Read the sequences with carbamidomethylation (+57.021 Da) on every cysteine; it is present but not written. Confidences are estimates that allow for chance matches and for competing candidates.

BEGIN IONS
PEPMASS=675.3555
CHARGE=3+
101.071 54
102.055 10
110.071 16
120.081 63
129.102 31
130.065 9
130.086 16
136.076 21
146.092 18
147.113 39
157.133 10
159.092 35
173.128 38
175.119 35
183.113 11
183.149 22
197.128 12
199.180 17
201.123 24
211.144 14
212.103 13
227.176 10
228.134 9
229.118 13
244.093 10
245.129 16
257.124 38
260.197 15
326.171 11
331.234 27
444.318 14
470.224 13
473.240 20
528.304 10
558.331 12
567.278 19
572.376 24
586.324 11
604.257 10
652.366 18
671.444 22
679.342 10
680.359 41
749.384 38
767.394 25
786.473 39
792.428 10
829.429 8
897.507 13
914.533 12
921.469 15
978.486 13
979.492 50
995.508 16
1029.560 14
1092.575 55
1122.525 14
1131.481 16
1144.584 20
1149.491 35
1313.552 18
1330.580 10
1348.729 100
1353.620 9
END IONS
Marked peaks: 101.071 -> immonium Q, 129.102 -> y1-H2O, 130.086 -> y1-NH3, 147.113 -> y1, 183.149 -> a2, 211.144 -> b2, 260.197 -> y2, 326.171 -> b3, 331.234 -> y3, 444.318 -> y4, 470.224 -> b5, 567.278 -> b6, 572.376 -> y5, 652.366 -> a7, 671.444 -> y6, 680.359 -> b7, 749.384 -> b8-H2O, 767.394 -> b8, 786.473 -> y7, 897.507 -> y8-NH3, 914.533 -> y8, 995.508 -> b10, 1029.560 -> y9, 1144.584 -> y10, 1353.620 -> b13
Best match: LPDSGPISLDDQDVQIALK [confident, 98%]
Formula: C88H146N22O32; Calculated monoisotopic mass: 2023.0474 Da; Error: -1.3 ppm; Intensity explained: 40%; Bond coverage: 16 of 18; Measured neutral mass: 2023.045 Da; Order not shown by the fragments: L1-P2, S4-G5

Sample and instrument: The sample originates from Nicotiana benthamiana. Formaldehyde-fixed leaves; FANS then FAPS of CoilinA-GFP particles, ultracentrifugation; or TurboID biotin labelling with streptavidin enrichment. SDS-PAGE in-gel digestion, C18 StageTips; nanoLC-MS/MS on Exploris 480 (top20 HCD) or Q Exactive HF (top7). Experimental condition: material: leaf nuclear fractions and isolated Cajal bodies; extract: fluorescence-activated sorted nuclei and particles, crosslink reversed; method: label-free, Orbitrap Exploris 480, top20 HCD; pooled peak list. Protease used: trypsin. Multiply charged fragments may be listed at their singly charged m/z, since the data were charge-deconvoluted.